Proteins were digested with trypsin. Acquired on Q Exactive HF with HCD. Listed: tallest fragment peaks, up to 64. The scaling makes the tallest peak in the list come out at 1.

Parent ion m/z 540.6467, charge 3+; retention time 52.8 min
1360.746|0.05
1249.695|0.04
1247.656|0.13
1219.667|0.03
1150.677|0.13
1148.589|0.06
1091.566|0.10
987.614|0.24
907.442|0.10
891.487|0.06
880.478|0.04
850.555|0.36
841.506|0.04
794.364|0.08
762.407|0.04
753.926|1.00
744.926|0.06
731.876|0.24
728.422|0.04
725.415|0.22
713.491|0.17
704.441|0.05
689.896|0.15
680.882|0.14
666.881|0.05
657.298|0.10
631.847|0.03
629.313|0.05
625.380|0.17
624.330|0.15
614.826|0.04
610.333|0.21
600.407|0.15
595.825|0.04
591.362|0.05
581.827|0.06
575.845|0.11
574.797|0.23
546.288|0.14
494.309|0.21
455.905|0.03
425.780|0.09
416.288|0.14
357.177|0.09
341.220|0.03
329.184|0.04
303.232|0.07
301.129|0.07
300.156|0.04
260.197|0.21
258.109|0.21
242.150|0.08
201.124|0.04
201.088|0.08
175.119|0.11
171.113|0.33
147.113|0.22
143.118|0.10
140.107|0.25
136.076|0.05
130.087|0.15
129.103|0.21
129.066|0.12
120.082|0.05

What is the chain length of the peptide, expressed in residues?
The peptide has 14 residues.

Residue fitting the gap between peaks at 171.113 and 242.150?
Measured gap 71.037 versus residue mass 71.037: a match to alanine (A).

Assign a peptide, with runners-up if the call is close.
IGAEVYHHLK[Propionyl]GVIK
Match probability: 90%

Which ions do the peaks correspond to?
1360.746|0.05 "b12"
1249.695|0.04 "unknown"
1247.656|0.13 "unknown"
1219.667|0.03 "unknown"
1150.677|0.13 "y9"
1148.589|0.06 "unknown"
1091.566|0.10 "unknown"
987.614|0.24 "y8"
907.442|0.10 "b8"
891.487|0.06 "unknown"
880.478|0.04 "unknown"
850.555|0.36 "y7"
841.506|0.04 "unknown"
794.364|0.08 "unknown"
762.407|0.04 "unknown"
753.926|1.00 "y13 2+"
744.926|0.06 "y13-H2O 2+"
731.876|0.24 "unknown"
728.422|0.04 "unknown"
725.415|0.22 "y12 2+"
713.491|0.17 "y6"
704.441|0.05 "unknown"
689.896|0.15 "y11 2+"
680.882|0.14 "b12 2+"
666.881|0.05 "unknown"
657.298|0.10 "unknown"
631.847|0.03 "unknown"
629.313|0.05 "unknown"
625.380|0.17 "y10 2+"
624.330|0.15 "unknown"
614.826|0.04 "unknown"
610.333|0.21 "unknown"
600.407|0.15 "y5"
595.825|0.04 "unknown"
591.362|0.05 "unknown"
581.827|0.06 "unknown"
575.845|0.11 "y9 2+"
574.797|0.23 "unknown"
546.288|0.14 "unknown"
494.309|0.21 "y8 2+"
455.905|0.03 "unknown"
425.780|0.09 "y7 2+"
416.288|0.14 "y4"
357.177|0.09 "internal GAEV"
341.220|0.03 "internal K[Propionyl]GV"
329.184|0.04 "unknown"
303.232|0.07 "unknown"
301.129|0.07 "internal YH"
300.156|0.04 "internal AEV"
260.197|0.21 "y2"
258.109|0.21 "internal GAE"
242.150|0.08 "b3"
201.124|0.04 "unknown"
201.088|0.08 "internal AE"
175.119|0.11 "unknown"
171.113|0.33 "b2"
147.113|0.22 "y1"
143.118|0.10 "a2"
140.107|0.25 "unknown"
136.076|0.05 "imm. Y"
130.087|0.15 "y1-NH3"
129.103|0.21 "y1-H2O"
129.066|0.12 "internal GA"
120.082|0.05 "unknown"

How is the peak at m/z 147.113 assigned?
m/z: 147.113 | Ion: y1 | Description: the last residue (K), charge 1+

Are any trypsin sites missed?
There are none.

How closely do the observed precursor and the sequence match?
The expected m/z is 540.6471, making the error -0.8 ppm.

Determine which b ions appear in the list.
b2, b3, b8 and b12.